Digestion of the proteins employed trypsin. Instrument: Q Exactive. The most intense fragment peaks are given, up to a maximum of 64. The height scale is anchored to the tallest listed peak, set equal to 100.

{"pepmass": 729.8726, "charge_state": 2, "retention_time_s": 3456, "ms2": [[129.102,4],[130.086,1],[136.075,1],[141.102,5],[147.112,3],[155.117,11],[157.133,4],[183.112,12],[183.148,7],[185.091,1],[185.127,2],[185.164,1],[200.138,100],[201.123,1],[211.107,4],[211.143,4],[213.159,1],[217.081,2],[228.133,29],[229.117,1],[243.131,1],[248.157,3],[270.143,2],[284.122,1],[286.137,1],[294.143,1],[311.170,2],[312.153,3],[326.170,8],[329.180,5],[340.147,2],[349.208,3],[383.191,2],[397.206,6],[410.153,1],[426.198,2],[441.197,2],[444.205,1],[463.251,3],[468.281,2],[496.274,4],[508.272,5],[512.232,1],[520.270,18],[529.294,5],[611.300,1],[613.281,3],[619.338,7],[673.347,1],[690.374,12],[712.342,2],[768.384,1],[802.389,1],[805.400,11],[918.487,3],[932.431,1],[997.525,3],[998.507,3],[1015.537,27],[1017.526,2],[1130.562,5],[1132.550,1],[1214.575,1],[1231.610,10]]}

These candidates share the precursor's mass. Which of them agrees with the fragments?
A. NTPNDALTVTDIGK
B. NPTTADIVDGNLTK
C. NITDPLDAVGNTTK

C
Compare the matched b and y ions: 1 for A, 2 for B and 16 for C.

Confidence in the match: secure, 99%
Labelled peaks:
- 200.138: a2
- 228.133: b2
- 1015.537: y10
- 520.270: y5
- 690.374: y7
- 805.400: y8
- 1231.610: y12
- 326.170: internal DPL
- 619.338: y6
- 183.148: internal PL-CO
- 397.206: internal PLDA
- 329.180: b3
- 508.272: y10(2+)
- 1130.562: y11
- 129.102: y1-H2O
- 211.143: internal PL
- 211.107: b2-NH3
- 496.274: internal PLDAV
- 312.153: b3-NH3
- 147.112: y1
- 997.525: y10-H2O
- 463.251: y4
- 918.487: y9
- 248.157: y2
- 998.507: y10-NH3
- 349.208: y3
- 311.170: b3-H2O
- 217.081: internal TD
- 441.197: internal DPLD
- 426.198: b4-H2O
- 1214.575: y12-NH3
- 229.117: internal LD
- 201.123: internal LD-CO
- 673.347: y7-NH3
- 130.086: y1-NH3
- 444.205: b4
- 286.137: internal DAV